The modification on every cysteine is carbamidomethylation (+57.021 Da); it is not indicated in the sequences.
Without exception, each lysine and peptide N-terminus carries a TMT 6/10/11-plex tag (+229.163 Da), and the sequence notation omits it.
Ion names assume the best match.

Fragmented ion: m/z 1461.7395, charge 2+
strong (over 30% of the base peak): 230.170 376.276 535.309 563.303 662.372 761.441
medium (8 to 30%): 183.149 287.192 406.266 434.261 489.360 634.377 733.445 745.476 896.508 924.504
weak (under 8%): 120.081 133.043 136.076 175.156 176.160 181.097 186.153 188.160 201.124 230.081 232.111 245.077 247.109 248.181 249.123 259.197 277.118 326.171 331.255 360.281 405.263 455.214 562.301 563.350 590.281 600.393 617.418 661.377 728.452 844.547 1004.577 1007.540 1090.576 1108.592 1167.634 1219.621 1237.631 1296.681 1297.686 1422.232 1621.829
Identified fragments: 120.081 immonium F, 133.043 immonium C(cam), 136.076 immonium Y, 230.170 intact tag, 245.077 internal DE, 249.123 internal FE-CO, 259.197 a1, 277.118 internal FE, 287.192 b1, 326.171 internal PID, 376.276 y1, 406.266 a2, 434.261 b2, 455.214 internal EPID, 489.360 y2, 535.309 a3, 563.303 b3, 600.393 y3-NH3, 617.418 y3, 634.377 a4, 662.372 b4, 728.452 y4-NH3, 733.445 a5, 745.476 y4, 761.441 b5, 844.547 y5, 896.508 a6, 924.504 b6, 1004.577 y6, 1007.540 b7-CH4SO, 1108.592 b8-CH4SO, 1167.634 y7, 1237.631 b9-CH4SO, 1296.681 y8
First choice: GFEVVYM[+15.9949]TEPIDEYCVQQLK (confidence 0.98)
Chemical formula: C126[13C]8H206N26[15N]2O40S2
Calculated mass: 2921.4597 Da
Mass error: +1.6 ppm
Explained intensity: 90%
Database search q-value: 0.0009
Species: Mus musculus
Measured neutral mass: 2921.464 Da
Order taken from the database: M7-D12

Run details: The sample was obtained from Mus musculus. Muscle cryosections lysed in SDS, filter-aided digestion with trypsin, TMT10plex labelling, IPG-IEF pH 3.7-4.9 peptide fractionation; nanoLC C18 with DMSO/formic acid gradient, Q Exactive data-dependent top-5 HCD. The sample: strain: C57BL/6 background; material: tibialis anterior muscle; health: mixed: healthy and Duchenne muscular dystrophy models; time: 80 weeks of age; multiplexed genotypes: wild type, mdx, mdx52 (3 mice each); fraction: IEF fraction 22. Protease: trypsin. Mass spectrometer: Q Exactive. Fragmentation method: HCD.